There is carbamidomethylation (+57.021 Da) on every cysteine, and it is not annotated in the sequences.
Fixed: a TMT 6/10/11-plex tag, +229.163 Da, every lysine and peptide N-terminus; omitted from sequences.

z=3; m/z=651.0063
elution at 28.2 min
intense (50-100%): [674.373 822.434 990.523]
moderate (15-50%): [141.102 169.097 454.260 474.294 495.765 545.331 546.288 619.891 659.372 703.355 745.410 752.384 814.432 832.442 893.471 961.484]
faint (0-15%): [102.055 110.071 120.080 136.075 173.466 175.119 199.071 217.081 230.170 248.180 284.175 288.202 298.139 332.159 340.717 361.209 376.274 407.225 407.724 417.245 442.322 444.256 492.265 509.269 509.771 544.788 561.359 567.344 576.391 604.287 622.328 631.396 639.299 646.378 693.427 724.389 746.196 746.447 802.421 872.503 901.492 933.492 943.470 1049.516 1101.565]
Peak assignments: 175.119 = y1 +R, 288.202 = y2 +I, 417.245 = y3 +E, 546.288 = y4 +E, 659.372 = y5 +L, 822.434 = y6 +Y, 893.471 = y7 +A, 990.523 = y8 +P, 495.765 = y8++, 361.209 = b1 +M, 474.294 = b2 +L, 545.331 = b3 +A, 674.373 = b4 +E, 745.410 = b5 +A, 832.442 = b6 +S, 961.484 = b7 +E, 1101.565 = y9-H2O, 814.432 = b6-H2O, 943.470 = b7-H2O, 646.378 = a4, 933.492 = a7, 141.102 = internal PA-CO, 169.097 = internal PA, 199.071 = internal SE-H2O, 217.081 = internal SE, 298.139 = internal EPA, 332.159 = internal PAY, 102.055 = imm(E), 136.075 = imm(Y), 230.170 = whole tag
Hits:
  MLAEASEPAYLEEIR | 99%
Mods: only the fixed ones; Theoretical neutral mass: 1949.9971 Da; Precursor mass error: -0.0 ppm; Intensity explained: 69%; Species: Chaetomium thermophilum; Observed mass: 1949.997 Da

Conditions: The biological source of the sample is Thermochaetoides thermophila. Experimental condition: strain: CGMCC 3.17990; material: mycelium; medium: CCM medium; time: 3 days growth; temperature: 30, 50 and 55 °C mixed in one TMT set; fraction: 5. Protease: trypsin. Spectra were recorded on Q Exactive Plus using HCD fragmentation.